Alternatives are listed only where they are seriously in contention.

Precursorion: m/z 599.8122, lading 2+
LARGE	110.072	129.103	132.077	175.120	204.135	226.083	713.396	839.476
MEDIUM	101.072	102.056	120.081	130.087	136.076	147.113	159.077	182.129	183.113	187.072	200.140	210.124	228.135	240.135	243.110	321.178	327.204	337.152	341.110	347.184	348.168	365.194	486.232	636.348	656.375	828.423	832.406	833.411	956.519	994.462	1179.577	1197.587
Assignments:
175.120  y1 +R
713.396  y6
828.423  y7 +D
956.519  y8 +K
243.110  b2 +NQ
486.232  b4 +KD
226.083  b2-NH3
101.072  Imm-Q
Proposed peptide: NQKDPGVLD(cam)R
Chance of being right: 0.35

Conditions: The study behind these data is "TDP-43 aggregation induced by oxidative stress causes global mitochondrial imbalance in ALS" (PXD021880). Sample: Mus musculus. Cleavage enzyme: trypsin. The spectra were recorded on Q Exactive HF. Fragments with a clear isotope pattern were recalculated as singly charged ions.